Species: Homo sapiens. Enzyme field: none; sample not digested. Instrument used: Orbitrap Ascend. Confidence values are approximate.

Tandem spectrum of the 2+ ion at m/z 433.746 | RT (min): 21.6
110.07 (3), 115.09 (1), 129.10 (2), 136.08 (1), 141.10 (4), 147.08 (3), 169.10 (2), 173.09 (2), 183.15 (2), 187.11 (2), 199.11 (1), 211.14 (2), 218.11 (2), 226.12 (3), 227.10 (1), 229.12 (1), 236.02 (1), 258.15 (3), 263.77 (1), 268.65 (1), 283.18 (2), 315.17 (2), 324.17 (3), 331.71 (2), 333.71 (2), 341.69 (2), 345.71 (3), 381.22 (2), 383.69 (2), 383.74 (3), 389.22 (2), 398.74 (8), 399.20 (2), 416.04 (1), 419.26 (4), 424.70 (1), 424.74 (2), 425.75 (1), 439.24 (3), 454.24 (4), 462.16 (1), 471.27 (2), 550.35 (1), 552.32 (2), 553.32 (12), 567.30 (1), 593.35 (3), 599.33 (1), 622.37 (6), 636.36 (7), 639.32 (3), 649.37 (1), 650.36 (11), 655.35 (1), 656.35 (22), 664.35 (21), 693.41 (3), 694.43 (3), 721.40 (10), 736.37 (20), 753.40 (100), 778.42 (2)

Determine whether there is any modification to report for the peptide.
No modifications to list.

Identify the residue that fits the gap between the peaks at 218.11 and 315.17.
The gap amounts to 97.06; the matching residue is proline (P) at residue mass 97.05.

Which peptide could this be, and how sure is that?
LPGRQPQA
Estimated probability: 95%

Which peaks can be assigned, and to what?
y2 +QA (218.11), y3 +P (315.17), y5 +RQ (599.33), y6 +G (656.35), y7 +P (753.40), b2 +LP (211.14), b5 +GRQ (552.32), b6 +P (649.37), b7 2+ +Q (389.22), y6-NH3 (639.32), y7-NH3 (736.37), a2 (183.15), precursor-H2O 2+ (424.74), internal-QP (226.12), internal-PGRQ (439.24), internal-PGRQPQ (664.35)